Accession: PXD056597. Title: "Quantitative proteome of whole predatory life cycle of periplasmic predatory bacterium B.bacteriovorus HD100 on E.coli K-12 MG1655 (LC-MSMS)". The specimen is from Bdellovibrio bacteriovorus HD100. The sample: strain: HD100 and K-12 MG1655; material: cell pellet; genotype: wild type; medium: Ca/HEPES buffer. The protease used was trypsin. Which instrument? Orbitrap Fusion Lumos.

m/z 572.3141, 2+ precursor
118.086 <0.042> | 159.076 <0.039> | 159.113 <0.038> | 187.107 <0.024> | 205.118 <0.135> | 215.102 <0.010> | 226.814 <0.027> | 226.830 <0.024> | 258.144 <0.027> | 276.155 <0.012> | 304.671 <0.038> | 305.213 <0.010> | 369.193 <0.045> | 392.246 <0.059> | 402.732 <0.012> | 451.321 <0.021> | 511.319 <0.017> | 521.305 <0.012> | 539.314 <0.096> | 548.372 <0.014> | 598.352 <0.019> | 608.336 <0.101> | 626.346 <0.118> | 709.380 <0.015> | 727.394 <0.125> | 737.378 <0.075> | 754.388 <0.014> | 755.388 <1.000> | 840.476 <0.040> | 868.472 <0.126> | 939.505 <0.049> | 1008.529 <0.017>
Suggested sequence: (+304.21)-SFSEIASV, 0.99
Formula: C45[13C]7H83N9[15N]2O17; Calculated mass: 1142.6144 Da; Matched intensity: 89%; From protein: Triosephosphate isomerase (tpiA, Q6MP18); Protein positions: 234-241; Neutral mass: 1142.614 Da; Order not shown by the fragments: none
Matched peaks: 755.388 b4; 205.118 y2; 868.472 b5; 727.394 a4; 626.346 b3; 608.336 b3-H2O; 539.314 b2; 737.378 b4-H2O; 392.246 b1; 939.505 b6; 118.086 y1; 840.476 a5; 159.076 int. AS; 258.144 y3-H2O; 187.107 y2-H2O; 598.352 a3; 511.319 a2; 1008.529 b7-H2O; 276.155 y3; 521.305 b2-H2O; 305.213 whole tag